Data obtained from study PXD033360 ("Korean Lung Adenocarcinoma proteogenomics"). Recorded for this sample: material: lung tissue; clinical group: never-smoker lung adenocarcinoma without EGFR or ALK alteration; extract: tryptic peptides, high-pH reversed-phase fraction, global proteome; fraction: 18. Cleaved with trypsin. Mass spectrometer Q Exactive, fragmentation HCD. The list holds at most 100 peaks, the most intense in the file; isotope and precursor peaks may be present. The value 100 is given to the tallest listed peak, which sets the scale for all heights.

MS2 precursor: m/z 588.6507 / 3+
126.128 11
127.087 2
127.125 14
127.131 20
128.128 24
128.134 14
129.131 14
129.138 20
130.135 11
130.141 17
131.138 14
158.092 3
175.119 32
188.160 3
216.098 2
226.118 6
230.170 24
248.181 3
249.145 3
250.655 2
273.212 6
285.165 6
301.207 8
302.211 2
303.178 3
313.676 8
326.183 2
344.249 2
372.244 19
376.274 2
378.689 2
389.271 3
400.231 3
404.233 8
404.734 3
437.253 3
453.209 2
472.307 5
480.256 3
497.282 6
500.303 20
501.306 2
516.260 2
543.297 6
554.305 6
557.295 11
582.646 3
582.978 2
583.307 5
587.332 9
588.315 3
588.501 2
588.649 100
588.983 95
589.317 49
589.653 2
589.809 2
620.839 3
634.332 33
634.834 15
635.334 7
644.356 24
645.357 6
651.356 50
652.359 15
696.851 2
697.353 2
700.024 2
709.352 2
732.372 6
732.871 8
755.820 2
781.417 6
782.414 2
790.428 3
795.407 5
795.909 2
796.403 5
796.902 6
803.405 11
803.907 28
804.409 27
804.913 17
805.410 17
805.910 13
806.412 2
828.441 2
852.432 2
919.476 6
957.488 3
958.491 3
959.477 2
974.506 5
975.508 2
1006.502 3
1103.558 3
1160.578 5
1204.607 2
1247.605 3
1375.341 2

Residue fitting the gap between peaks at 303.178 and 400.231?
The separation is 97.053, consistent with proline (P) at residue mass 97.053.

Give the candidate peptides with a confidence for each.
[+229.1629]-AAQSGPSERPGPPQR 0.99

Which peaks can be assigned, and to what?
126.13 reporter
127.13 reporter
127.13 reporter
128.13 reporter
128.13 reporter
129.13 reporter
129.14 reporter
130.14 reporter
130.14 reporter
131.14 reporter
158.09 y(1)-NH3
175.12 y(1)
216.10 internal-QS
226.12 internal-PQ
230.17 intact tag
249.15 y(4)(2+)
273.21 a(1)
285.17 y(2)-H2O
301.21 b(1)
302.21 b(1) isotope
303.18 y(2)
326.18 y(6)(2+)
344.25 a(2)
372.24 b(2)
400.23 y(3)
404.23 y(7)(2+)
404.73 y(7)(2+) isotope
472.31 a(3)
480.26 y(4)-NH3
497.28 y(4)
500.30 b(3)
501.31 b(3) isotope
554.31 y(5)
557.30 b(9)(2+)
582.65 prec-H2O(3+)
582.98 prec-H2O(3+) isotope
588.65 prec(3+)
588.98 prec(3+) isotope
589.32 prec(3+) 2nd isotope
589.65 prec(3+) 3rd isotope
634.33 b(11)(2+)
634.83 b(11)(2+) isotope
635.33 b(11)(2+) 2nd isotope
644.36 b(5)
645.36 b(5) isotope
651.36 y(6)
652.36 y(6) isotope
696.85 y(13)(2+)
697.35 y(13)(2+) isotope
732.37 y(14)(2+)
732.87 y(14)(2+) isotope
790.43 y(7)-NH3
795.41 b(14)(2+)
795.91 b(14)(2+) isotope
828.44 b(7)
919.48 y(8)-NH3
957.49 b(8)
958.49 b(8) isotope
1006.50 y(9)-NH3
1103.56 y(10)-NH3
1160.58 y(11)-NH3
1247.61 y(12)-NH3

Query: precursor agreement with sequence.
Error in ppm: +1.4 (calculated m/z 588.6499).